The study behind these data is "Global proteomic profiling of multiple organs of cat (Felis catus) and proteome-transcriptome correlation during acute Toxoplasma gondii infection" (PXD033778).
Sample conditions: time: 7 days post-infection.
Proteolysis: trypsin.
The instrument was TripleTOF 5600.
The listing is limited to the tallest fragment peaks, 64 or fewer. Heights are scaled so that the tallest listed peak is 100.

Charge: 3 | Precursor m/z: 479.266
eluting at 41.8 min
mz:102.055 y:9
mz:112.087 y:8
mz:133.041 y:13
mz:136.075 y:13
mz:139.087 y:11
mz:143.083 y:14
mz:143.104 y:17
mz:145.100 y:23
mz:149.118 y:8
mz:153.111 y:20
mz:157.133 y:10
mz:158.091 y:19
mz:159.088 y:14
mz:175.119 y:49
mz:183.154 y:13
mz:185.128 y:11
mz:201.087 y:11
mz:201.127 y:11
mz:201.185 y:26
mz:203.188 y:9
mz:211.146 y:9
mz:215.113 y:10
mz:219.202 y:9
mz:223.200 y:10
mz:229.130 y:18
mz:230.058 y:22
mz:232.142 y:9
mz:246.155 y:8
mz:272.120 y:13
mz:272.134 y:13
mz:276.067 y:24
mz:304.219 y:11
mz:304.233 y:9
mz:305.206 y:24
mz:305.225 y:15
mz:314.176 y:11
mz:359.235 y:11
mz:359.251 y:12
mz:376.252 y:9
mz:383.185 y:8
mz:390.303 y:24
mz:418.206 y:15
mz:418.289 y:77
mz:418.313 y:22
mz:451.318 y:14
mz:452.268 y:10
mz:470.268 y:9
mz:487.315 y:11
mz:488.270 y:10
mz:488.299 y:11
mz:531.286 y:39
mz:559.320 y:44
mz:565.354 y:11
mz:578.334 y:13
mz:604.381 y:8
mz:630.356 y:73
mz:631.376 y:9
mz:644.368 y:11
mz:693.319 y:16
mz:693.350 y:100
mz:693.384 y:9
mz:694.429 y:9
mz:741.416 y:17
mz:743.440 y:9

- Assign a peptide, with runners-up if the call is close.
  (itraq8)-IC(cam)DIAAELAR (confidence 99%)

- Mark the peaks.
  y(1): 175.12
y(2): 246.16
y(3): 359.24
y(5): 559.32
y(6): 630.36
y(7): 743.44
b(1): 418.29
b(2): 578.33
b(3): 693.35
y(1)-17: 158.09
y(2)-17: 229.13
y(4)-18: 470.27
a(1): 390.30
E immonium: 102.06
R-17 immonium: 112.09
C(cam) immonium: 133.04

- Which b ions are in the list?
  b1, b2 and b3.